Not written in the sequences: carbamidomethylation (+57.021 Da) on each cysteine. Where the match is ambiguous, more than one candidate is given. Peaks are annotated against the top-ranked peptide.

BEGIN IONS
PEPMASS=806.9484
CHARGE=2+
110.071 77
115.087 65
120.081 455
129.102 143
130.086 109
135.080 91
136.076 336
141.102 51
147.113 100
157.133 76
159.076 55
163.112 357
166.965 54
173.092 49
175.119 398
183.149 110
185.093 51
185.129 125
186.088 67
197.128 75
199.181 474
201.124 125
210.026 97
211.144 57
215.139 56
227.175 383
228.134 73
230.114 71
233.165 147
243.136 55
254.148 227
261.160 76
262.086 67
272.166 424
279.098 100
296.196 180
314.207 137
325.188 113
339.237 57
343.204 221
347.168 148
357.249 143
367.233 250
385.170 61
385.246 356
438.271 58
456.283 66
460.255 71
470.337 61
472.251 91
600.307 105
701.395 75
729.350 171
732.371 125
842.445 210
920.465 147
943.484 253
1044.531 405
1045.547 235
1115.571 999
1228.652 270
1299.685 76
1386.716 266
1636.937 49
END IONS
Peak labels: 175.119 = y1 +R, 343.204 = y3 +AP, 472.251 = y4 +E, 600.307 = y5 +Q, 729.350 = y6 +E, 842.445 = y7 +L, 943.484 = y8 +T, 1044.531 = y9 +T, 1115.571 = y10 +A, 1228.652 = y11 +I, 1299.685 = y12 +A, 1386.716 = y13 +S, 227.175 = b2 +LL, 314.207 = b3 +S, 385.246 = b4 +A, 296.196 = b3-H2O, 367.233 = b4-H2O, 199.181 = a2, 357.249 = a4, 157.133 = internal AI-CO, 159.076 = internal SA, 173.092 = internal AT, 185.129 = internal AI, 197.128 = internal TL-H2O, 201.124 = internal LS, 215.139 = internal TL, 243.136 = internal LE
Leading candidate: LLSAIATTLEQEAPR
P(correct): 99%
Other candidates: none
Mods: none
Chemical formula: C70H121N19O24
Theoretical neutral mass: 1611.8832 Da
Share of listed intensity explained: 56%
Bonds covered: 12 of 14
Protein: Gamma-glutamyl phosphate reductase (proA, Q31KX4)
Position in protein: 33-47
Protein's organism: Synechococcus elongatus
Neutral mass: 1611.882 Da
Order taken from the database: A13-P14

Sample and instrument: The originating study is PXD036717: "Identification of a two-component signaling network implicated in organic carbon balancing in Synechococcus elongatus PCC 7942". Taxonomy: Synechococcus elongatus PCC 7942 = FACHB-805. Sample details: strain: PCC 7942; material: cells; genotype: sucrose export strain (CscB-SPS); extract: streptavidin-enriched biotinylated proteins; comparison: NblS-APEX2 bait versus parent strain without fusion. The proteins were cleaved with trypsin. Tandem mass spectra were obtained on Q Exactive. Where isotope peaks gave a fragment's charge, it was converted to its singly charged m/z.